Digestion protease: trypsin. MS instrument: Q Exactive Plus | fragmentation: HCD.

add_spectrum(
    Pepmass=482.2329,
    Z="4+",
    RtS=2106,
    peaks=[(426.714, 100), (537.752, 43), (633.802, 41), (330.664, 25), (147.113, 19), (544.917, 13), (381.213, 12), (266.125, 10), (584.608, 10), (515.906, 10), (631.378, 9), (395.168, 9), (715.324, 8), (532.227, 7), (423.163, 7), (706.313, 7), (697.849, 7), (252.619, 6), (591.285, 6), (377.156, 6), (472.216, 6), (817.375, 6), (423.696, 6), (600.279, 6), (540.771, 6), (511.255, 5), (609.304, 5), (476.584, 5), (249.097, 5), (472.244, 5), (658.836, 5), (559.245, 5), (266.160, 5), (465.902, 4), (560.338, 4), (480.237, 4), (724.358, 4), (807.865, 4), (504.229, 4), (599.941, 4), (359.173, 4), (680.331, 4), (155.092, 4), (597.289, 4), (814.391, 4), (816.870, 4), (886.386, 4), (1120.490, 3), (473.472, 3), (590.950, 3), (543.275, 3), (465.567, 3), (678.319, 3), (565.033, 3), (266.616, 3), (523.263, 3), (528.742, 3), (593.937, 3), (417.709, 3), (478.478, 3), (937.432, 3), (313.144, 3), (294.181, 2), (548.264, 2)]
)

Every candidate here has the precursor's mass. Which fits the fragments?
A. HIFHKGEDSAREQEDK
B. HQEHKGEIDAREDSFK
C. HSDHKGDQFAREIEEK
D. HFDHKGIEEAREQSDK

Candidate B, HQEHKGEIDAREDSFK.

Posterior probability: 99%
Peak assignments: y1 +K = 147.113, y2 +F = 294.181, y3 +S = 381.213, y5++ +ED = 313.144, y7++ +AR = 426.714, y9++ +ID = 540.771, y11++ +GE = 633.802, y12++ +K = 697.849, y12+++ = 465.567, y13+++ +H = 511.255, b2 +HQ = 266.125, b3 +E = 395.168, b4 +H = 532.227, b4++ = 266.616, b5++ +K = 330.664, b6++ +G = 359.173, b7++ +E = 423.696, b8++ +I = 480.237, b9++ +D = 537.752, b13+++ = 515.906, b14++ +S = 816.870, b14+++ = 544.917, b15+++ +F = 593.937, y7-H2O++ = 417.709, b2-NH3 = 249.097, b3-H2O = 377.156, b9-H2O++ = 528.742, b14-H2O++ = 807.865, a4 = 504.229, int(HK) = 266.160, int(DARE) = 472.216, int(QEHK) = 523.263, y12+++ iso1 = 465.902, b14++ iso1 = 817.375
Probable co-eluting peptide: KVGEGDEVAGKVEK, charge 3, m/z 482.26; its peaks: y5 = 560.338, y6 = 631.378, b7 = 715.324, b8 = 814.391